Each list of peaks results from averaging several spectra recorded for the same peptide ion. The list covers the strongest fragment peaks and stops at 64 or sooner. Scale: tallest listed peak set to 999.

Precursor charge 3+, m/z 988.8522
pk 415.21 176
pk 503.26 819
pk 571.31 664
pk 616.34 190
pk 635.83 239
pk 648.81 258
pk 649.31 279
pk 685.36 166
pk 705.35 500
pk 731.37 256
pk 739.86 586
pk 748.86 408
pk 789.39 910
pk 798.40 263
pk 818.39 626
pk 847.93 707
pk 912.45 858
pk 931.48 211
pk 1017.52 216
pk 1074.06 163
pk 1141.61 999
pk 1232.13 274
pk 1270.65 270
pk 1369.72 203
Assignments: 1141.61 -> y10, 789.39 -> b16-H2O 2+, 912.45 -> b18 2+, 503.26 -> y4, 847.93 -> b17 2+, 571.31 -> y10 2+, 818.39 -> y7, 739.86 -> b15-H2O 2+, 705.35 -> b14 2+, 748.86 -> b15 2+, 649.31 -> b13 2+ iso1, 1232.13 -> y23 2+, 1270.65 -> y11, 798.40 -> b16 2+, 648.81 -> b13 2+, 731.37 -> y6, 635.83 -> y11 2+, 1017.52 -> b20 2+, 931.48 -> y8, 1369.72 -> y12, 616.34 -> y5, 415.21 -> int. SVVE, 685.36 -> y12 2+, 1074.06 -> b21 2+
ID: M[Oxidation]VLAASGVDHDALISVVEPLLSDLPC[Carbamidomethyl]VK
How sure: 90%
Modifications: oxidation on M1 and carbamidomethylation on C26; Formula: C130H218N32O42S2; Monoisotopic mass: 2963.5348 Da; Intensity explained: 100%; Backbone bonds with an ion: 12 of 27; Residues the ladder does not order: M1-A5, S6-L13, P19-L20, P25-K28

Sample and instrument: The sample originates from Zea mays. Fragmented using CID.